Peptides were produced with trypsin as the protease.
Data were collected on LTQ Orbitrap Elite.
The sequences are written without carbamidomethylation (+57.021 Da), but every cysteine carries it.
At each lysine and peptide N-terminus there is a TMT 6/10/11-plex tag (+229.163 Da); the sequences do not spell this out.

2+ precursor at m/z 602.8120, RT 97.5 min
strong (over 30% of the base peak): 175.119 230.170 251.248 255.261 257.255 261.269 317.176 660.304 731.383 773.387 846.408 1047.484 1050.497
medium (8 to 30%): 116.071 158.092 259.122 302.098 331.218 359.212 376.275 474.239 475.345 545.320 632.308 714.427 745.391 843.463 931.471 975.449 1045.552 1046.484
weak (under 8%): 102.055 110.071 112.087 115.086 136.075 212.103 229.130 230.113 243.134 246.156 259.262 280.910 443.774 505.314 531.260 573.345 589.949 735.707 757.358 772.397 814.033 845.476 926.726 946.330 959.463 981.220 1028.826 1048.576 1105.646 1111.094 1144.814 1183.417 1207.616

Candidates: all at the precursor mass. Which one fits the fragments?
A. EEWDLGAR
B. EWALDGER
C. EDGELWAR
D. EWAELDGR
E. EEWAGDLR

C; EDGELWAR.

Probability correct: 0.99
Peak annotations: 102.055 Imm-E, 112.087 Imm-R-NH3, 158.092 y1-NH3, 175.119 y1, 229.130 y2-NH3, 230.170 whole tag, 246.156 y2, 302.098 DGE internal, 331.218 a1, 359.212 b1, 474.239 b2, 531.260 b3, 545.320 y4, 632.308 a4, 660.304 b4, 731.383 y6, 745.391 a5, 773.387 b5, 846.408 y7, 931.471 a6, 959.463 b6